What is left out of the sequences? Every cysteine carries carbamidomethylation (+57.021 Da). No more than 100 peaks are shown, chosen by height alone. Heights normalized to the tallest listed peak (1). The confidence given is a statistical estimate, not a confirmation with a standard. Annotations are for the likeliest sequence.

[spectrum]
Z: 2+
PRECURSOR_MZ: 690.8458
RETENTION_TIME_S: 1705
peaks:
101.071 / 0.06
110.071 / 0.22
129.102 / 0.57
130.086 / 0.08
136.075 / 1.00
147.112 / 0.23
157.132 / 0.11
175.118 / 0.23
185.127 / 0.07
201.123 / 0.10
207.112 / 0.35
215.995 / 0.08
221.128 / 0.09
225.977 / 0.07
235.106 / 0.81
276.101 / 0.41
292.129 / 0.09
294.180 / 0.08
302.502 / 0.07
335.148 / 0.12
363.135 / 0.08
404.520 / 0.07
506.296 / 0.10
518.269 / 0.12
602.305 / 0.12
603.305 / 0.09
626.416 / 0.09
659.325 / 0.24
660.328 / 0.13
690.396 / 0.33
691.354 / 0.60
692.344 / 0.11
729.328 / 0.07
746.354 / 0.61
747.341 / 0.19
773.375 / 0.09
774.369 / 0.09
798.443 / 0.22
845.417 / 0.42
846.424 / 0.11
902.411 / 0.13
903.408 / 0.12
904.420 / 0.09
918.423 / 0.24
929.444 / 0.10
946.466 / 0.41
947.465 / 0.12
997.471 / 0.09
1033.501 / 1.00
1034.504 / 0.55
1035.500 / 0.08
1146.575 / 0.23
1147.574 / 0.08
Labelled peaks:
- 175.12: y(1) +R
- 518.27: y(5)
- 746.35: y(7) +NN
- 845.42: y(8) +V
- 946.47: y(9) +T
- 1033.50: y(10) +S
- 1146.58: y(11) +I
- 235.11: b(2) +YA
- 729.33: y(7)-17
- 929.44: y(9)-17
- 207.11: a(2)
- 157.13: int(AI-28)
- 185.13: int(AI)
- 201.12: int(IS)
- 101.07: imm Q
- 136.08: imm Y
- 846.42: y(8) iso1
- 947.47: y(9) iso1
- 1034.50: y(10) iso1
- 1035.50: y(10) iso2
- 1147.57: y(11) iso1
Best hit: YAISTVNNGGTQR
Assignment confidence: firm
Other contenders: -
Modifications: none
Calculated monoisotopic mass: 1379.6793 Da
Precursor mass error: -1.7 ppm
Matched intensity: 55%
From protein: Replication protein A subunit (A0A7M7PZZ0)
Taxon: Nasonia vitripennis
Neutral mass: 1379.677 Da

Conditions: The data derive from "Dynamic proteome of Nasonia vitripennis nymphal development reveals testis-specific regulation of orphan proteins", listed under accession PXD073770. The sample was taken from Nasonia vitripennis. Enzymatic digestion was performed using trypsin. Instrument: Q Exactive HF.